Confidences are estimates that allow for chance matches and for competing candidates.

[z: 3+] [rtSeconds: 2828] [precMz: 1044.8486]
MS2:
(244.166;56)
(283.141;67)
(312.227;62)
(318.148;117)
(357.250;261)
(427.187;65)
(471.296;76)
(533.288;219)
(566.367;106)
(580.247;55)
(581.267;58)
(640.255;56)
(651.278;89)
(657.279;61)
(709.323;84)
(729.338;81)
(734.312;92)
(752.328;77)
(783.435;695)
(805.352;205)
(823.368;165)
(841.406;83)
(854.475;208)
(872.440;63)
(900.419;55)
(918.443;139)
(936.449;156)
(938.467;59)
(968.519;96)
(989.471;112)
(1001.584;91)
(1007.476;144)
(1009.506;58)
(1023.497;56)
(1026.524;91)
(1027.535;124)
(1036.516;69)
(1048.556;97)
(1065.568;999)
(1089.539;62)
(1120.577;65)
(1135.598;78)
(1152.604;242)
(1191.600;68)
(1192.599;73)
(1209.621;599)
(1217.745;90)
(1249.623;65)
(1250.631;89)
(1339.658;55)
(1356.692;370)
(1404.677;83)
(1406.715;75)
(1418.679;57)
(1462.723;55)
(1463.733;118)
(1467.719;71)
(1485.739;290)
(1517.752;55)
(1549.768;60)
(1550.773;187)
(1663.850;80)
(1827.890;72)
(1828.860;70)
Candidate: GLM[Oxidation]FDATAIAINAGDGLEFGSPNAPNTNPLK (0.99)
Modifications: oxidation on M3
Calculated monoisotopic mass: 3131.5234 Da
Error: +0.2 ppm
Matched intensity: 70%
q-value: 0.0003
Precursor neutral mass: 3131.524 Da
Residues the ladder does not order: G1-M3, F4-D5, N12-A13, G14-L17, P25-T27, P29-K31
Fragment annotation: 357.250 is y3, 471.296 is y4, 783.435 is y7, 854.475 is y8, 968.519 is y9, 1065.568 is y10, 533.288 is y10^2+, 1152.604 is y11, 1209.621 is y12, 1356.692 is y13, 1485.739 is y14, 1827.890 is y18, 318.148 is b3, 580.247 is b5, 651.278 is b6, 752.328 is b7, 823.368 is b8, 936.449 is b9, 1007.476 is b10, 1120.577 is b11, 1048.556 is y10-NH3, 1191.600 is y12-H2O, 1192.599 is y12-NH3, 1339.658 is y13-NH3, 1467.719 is y14-H2O, 734.312 is b7-H2O, 805.352 is b8-H2O, 918.443 is b9-H2O, 989.471 is b10-H2O, 283.141 is internal PNA

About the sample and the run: Digestion enzyme: trypsin. Instrument = Orbitrap Fusion; fragmentation = HCD.